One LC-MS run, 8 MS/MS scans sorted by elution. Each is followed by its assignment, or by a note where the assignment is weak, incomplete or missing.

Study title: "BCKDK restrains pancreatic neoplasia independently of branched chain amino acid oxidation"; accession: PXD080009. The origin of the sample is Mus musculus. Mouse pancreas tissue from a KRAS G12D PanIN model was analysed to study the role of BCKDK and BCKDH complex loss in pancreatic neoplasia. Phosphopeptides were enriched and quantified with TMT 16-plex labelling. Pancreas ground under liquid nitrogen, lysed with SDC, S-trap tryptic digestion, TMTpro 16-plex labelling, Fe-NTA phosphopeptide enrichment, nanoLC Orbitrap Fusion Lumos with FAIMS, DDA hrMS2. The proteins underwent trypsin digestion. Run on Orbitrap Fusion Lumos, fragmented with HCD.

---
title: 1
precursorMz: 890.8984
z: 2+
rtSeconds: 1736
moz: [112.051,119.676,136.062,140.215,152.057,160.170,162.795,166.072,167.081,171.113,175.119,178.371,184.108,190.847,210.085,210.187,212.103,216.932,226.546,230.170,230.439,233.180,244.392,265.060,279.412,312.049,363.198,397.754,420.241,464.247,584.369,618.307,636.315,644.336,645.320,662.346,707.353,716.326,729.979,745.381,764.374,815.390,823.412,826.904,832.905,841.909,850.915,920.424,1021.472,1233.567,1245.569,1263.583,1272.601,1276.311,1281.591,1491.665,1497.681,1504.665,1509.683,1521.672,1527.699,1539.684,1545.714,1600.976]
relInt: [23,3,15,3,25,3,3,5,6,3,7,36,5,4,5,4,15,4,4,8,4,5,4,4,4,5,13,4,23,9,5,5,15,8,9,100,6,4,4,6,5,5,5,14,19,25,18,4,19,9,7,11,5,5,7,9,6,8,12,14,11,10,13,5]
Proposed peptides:
1. (+304.21)-DSEAGSST(+79.97)PTTSTR | 75%
2. (+304.21)-DSEAGSS(+79.97)TPTTSTR | 15%
3. (+304.21)-DSEAGS(+79.97)STPTTSTR | 10%
Marked peaks (best match): 175.119 [y1], 363.198 [y3], 420.241 [b1], 464.247 [y4], 618.307 [b3-H2O], 636.315 [b3], 644.336 [y6-H2O], 645.320 [y6-NH3], 662.346 [y6], 707.353 [b4], 745.381 [y7-H3PO4], 764.374 [b5], 841.909 [prec-H3PO4^2], 920.424 [b7-H2O], 1021.472 [b8-H3PO4], 1263.583 [y13-H3PO4]

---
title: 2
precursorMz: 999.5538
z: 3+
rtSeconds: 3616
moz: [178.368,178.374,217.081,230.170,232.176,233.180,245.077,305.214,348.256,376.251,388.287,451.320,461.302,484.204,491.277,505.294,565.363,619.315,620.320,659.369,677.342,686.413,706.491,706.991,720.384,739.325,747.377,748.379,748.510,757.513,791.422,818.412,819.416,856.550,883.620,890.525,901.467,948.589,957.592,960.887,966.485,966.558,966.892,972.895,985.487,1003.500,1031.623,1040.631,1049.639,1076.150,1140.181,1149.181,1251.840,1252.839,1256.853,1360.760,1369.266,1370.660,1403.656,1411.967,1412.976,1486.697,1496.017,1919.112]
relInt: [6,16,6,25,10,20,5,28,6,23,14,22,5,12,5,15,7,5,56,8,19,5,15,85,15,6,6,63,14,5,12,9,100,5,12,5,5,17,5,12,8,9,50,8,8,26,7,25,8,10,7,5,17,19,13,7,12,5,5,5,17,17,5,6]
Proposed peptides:
1. (+304.21)-AEDGAAPSPSSET(+79.97)PK(+304.21)K(+304.21)K(+304.21) | 98%
Marked peaks: 217.081 [int SE], 245.077 [int ED], 305.214 [cleaved tag], 348.256 [a1], 376.251 [b1], 451.320 [y1], 505.294 [b2], 620.320 [b3], 677.342 [b4], 706.991 [y4^2], 720.384 [a5], 748.379 [b5], 748.510 [y5-H3PO4^2], 791.422 [a6], 819.416 [b6], 856.550 [y7-H3PO4^2], 883.620 [y2], 948.589 [y9-H3PO4^2], 966.892 [prec-H3PO4^3], 985.487 [b8-H2O], 1003.500 [b8], 1040.631 [y11-H3PO4^2], 1076.150 [y12-H3PO4^2], 1140.181 [y14-H3PO4^2], 1403.656 [b12], 1412.976 [y4], 1486.697 [b13-H3PO4], 1496.017 [y5-H3PO4]

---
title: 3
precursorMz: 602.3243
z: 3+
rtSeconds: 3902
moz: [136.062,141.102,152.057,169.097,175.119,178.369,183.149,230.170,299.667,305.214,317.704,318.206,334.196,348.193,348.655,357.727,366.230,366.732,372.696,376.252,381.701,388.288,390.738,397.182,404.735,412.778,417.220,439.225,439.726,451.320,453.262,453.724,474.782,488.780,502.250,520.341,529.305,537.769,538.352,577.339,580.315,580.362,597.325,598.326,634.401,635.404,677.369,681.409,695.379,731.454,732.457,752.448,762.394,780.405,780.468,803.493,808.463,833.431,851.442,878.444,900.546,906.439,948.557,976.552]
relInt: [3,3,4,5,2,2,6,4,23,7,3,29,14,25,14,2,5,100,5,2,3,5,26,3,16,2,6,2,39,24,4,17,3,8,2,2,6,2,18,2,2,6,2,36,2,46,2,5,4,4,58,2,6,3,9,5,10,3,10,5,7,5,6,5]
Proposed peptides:
1. (+304.21)-ATESSAMAATEK(+304.21) | 90%
Marked peaks: 305.214 [cleaved tag], 376.252 [b1], 451.320 [y1], 580.362 [y2], 681.409 [y3], 752.448 [y4], 762.394 [b5-H2O], 780.405 [b5], 833.431 [b6-H2O], 851.442 [b6]

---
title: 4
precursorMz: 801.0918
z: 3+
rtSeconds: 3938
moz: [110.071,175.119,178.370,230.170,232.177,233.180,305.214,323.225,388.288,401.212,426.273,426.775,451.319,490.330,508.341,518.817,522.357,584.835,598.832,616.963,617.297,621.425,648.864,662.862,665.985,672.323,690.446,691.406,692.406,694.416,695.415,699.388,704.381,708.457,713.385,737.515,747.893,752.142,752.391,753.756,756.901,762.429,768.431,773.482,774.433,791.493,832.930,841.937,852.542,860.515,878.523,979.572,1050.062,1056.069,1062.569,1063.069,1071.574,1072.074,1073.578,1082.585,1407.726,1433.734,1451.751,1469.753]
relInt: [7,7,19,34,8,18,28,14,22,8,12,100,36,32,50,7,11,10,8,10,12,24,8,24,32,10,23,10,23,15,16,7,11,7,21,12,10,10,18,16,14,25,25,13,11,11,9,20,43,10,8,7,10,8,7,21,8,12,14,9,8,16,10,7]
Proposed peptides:
1. (+304.21)-K(+304.21)DPSC(+57.02)QTSTS(+79.97)LGK(+304.21) | 55%
2. (+304.21)-K(+304.21)DPSC(+57.02)QTST(+79.97)SLGK(+304.21) | 30%
3. (+304.21)-K(+304.21)DPSC(+57.02)QTS(+79.97)TSLGK(+304.21) | 10%
Marked peaks (best match): 305.214 [cleaved tag], 426.775 [b2^2], 451.319 [y1], 490.330 [y2-H2O], 508.341 [y2], 518.817 [b4^2], 598.832 [b5^2], 621.425 [y3], 662.862 [b6^2], 690.446 [y4-H3PO4], 704.381 [b7-H2O^2], 713.385 [b7^2], 737.515 [b1], 747.893 [b8-H2O^2], 756.901 [b8^2], 768.431 [prec-H3PO4^3], 791.493 [y5-H3PO4], 841.937 [b10-H3PO4^2], 852.542 [b2], 878.523 [y6-H3PO4], 979.572 [y7-H3PO4], 1451.751 [y11-H3PO4]

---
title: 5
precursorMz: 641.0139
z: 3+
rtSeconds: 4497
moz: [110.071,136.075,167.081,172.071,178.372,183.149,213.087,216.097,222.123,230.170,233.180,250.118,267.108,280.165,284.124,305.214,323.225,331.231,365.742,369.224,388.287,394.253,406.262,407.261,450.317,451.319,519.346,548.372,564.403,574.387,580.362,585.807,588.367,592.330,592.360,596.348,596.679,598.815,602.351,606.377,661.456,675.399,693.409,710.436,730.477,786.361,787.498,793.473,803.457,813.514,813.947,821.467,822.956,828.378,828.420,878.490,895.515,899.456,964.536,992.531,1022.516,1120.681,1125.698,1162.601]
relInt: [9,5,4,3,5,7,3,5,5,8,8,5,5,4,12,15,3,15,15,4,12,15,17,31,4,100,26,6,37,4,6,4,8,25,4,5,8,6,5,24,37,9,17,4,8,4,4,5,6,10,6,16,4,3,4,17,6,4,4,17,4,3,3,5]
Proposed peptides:
1. (+304.21)-TLSSQGNTS(+79.97)PLK(+304.21) | 98%
Marked peaks: 172.071 [int GN], 216.097 [int SQ], 305.214 [cleaved tag], 331.231 [y3^2], 365.742 [y4-H3PO4^2], 406.262 [b1], 451.319 [y1], 519.346 [b2], 564.403 [y2], 588.367 [b3-H2O], 606.377 [b3], 661.456 [y3], 675.399 [b4-H2O], 693.409 [b4], 730.477 [y4-H3PO4], 793.473 [a5], 803.457 [b5-H2O], 821.467 [b5], 878.490 [b6], 964.536 [a7], 992.531 [b7], 1162.601 [b9-H3PO4]

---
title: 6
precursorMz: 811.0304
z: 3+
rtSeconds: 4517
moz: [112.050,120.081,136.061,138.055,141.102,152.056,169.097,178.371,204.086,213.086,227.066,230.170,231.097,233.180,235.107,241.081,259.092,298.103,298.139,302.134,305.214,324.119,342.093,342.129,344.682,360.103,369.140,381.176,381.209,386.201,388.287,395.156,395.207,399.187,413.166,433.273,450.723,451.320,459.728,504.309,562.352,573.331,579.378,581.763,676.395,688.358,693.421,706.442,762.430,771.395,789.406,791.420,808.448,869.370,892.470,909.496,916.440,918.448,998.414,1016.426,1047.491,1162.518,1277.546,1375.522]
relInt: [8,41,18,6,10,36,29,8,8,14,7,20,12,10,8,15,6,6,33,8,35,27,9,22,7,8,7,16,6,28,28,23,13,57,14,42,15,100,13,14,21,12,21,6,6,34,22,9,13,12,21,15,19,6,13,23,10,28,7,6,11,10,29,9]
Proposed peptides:
1. (+304.21)-QAS(+79.97)DTEEDDFTDNQK(+304.21) | 99%
Marked peaks: 120.081 [Imm-F], 213.086 [int TE-H2O], 231.097 [int TE], 241.081 [int EE-H2O], 259.092 [int EE], 305.214 [cleaved tag], 342.093 [int EDD-H2O], 360.103 [int EDD], 433.273 [b1], 451.320 [y1], 504.309 [b2], 562.352 [y2-NH3], 573.331 [b3-H3PO4], 579.378 [y2], 676.395 [y3-NH3], 688.358 [b4-H3PO4], 693.421 [y3], 789.406 [b5-H3PO4], 791.420 [y4-NH3], 808.448 [y4], 869.370 [b5-H2O], 892.470 [y5-NH3], 909.496 [y5], 918.448 [b6-H3PO4], 998.414 [b6-H2O], 1016.426 [b6], 1047.491 [b7-H3PO4], 1162.518 [b8-H3PO4], 1277.546 [b9-H3PO4], 1375.522 [b9]

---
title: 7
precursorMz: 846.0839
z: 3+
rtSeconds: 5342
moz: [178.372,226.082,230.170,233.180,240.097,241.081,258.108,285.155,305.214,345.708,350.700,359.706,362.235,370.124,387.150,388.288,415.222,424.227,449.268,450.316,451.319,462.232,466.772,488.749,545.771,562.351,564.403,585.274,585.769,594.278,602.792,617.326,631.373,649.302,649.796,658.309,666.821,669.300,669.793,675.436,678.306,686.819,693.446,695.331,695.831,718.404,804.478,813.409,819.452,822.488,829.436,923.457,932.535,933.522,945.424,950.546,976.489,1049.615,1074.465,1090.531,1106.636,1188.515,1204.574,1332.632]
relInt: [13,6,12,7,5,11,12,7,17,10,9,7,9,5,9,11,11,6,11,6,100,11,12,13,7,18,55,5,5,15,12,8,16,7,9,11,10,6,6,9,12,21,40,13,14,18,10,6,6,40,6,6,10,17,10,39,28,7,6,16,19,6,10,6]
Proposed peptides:
1. (+304.21)-GSLS(+79.97)SEENNQGVQEELK(+304.21) | 75%
2. (+304.21)-GSLSS(+79.97)EENNQGVQEELK(+304.21) | 20%
Marked peaks (best match): 240.097 [int QE-H2O], 258.108 [int QE], 285.155 [int QGV], 305.214 [cleaved tag], 362.235 [b1], 387.150 [int QEE], 449.268 [b2], 451.319 [y1], 466.772 [y5-H2O^2], 562.351 [b3], 564.403 [y2], 631.373 [b4-H3PO4], 675.436 [y3-H2O], 693.446 [y3], 718.404 [b5-H3PO4], 804.478 [y4-H2O], 822.488 [y4], 932.535 [y5-H2O], 933.522 [y5-NH3], 945.424 [b6], 950.546 [y5], 976.489 [b7-H3PO4], 1049.615 [y6], 1074.465 [b7], 1090.531 [b8-H3PO4], 1106.636 [y7], 1188.515 [b8], 1204.574 [b9-H3PO4], 1332.632 [b10-H3PO4]

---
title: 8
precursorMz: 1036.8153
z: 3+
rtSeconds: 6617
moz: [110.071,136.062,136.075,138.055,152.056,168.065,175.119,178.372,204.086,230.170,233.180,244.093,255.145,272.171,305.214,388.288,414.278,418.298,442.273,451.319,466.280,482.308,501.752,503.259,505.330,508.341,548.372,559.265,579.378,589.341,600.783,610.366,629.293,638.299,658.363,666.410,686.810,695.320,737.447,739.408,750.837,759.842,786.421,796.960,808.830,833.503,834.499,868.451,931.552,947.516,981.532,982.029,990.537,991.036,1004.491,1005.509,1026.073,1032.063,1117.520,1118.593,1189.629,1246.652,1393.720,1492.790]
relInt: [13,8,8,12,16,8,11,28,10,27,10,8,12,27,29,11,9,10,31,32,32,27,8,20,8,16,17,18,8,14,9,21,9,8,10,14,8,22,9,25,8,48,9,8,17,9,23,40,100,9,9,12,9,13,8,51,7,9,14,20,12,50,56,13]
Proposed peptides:
1. (+304.21)-HFS(+79.97)QSEDTGNEVFGALHEEQPLPR | 55%
2. (+304.21)-HFSQS(+79.97)EDTGNEVFGALHEEQPLPR | 40%
Marked peaks (best match): 110.071 [Imm-H], 175.119 [y1], 244.093 [int NE], 255.145 [y2-NH3], 272.171 [y2], 305.214 [cleaved tag], 414.278 [a1], 442.273 [b1], 482.308 [y4], 501.752 [b6-H3PO4^2], 503.259 [y8^2], 559.265 [b7-H3PO4^2], 589.341 [b2], 610.366 [y5], 638.299 [b9-H3PO4^2], 658.363 [b3-H3PO4], 695.320 [b10-H3PO4^2], 739.408 [y6], 759.842 [b11-H3PO4^2], 786.421 [b4-H3PO4], 808.830 [b11^2], 868.451 [y7], 1005.509 [y8], 1117.520 [b7-H3PO4], 1118.593 [y9], 1189.629 [y10], 1246.652 [y11], 1393.720 [y12], 1492.790 [y13]